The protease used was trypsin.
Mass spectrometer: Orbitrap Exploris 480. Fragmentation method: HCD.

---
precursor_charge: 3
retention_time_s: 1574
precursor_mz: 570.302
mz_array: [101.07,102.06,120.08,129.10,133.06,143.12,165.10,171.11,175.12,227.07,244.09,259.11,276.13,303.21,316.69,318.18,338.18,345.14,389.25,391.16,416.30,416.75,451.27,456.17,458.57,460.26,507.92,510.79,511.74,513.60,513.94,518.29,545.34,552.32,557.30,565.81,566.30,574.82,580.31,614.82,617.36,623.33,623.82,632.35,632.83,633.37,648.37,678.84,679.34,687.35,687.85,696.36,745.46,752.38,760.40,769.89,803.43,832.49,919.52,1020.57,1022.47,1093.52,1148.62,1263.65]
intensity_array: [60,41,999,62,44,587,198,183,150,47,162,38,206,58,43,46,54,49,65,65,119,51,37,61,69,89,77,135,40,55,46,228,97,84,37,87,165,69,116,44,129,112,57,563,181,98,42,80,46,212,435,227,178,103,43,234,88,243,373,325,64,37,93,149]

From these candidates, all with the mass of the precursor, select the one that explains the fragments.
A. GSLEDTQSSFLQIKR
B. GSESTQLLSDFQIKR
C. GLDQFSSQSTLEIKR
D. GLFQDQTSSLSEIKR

Candidate D, GLFQDQTSSLSEIKR. Count of matched b and y ions: 3 for A, 3 for B, 8 for C and 19 for D.

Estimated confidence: 99%
Identified fragments: Q immonium (101.07) | E immonium (102.06) | F immonium (120.08) | a2+ (143.12) | b2+ (171.11) | y1+ (175.12) | internal-QD (244.09) | internal-FQ (276.13) | y2+ (303.21) | y5++ (316.69) | b3+ (318.18) | internal-DQT (345.14) | internal-FQD (391.16) | y3+ (416.30) | y7++ (416.75) | y8++ (460.26) | y9++ (510.79) | y13+++ (513.60) | y4+ (545.34) | y10-H2O++ (565.81) | y10-NH3++ (566.30) | y10++ (574.82) | y12-H2O++ (687.35) | y12-NH3++ (687.85) | y12++ (696.36) | y6+ (745.46) | y13++ (769.89) | y7+ (832.49) | y8+ (919.52) | y9+ (1020.57) | y10+ (1148.62) | y11+ (1263.65)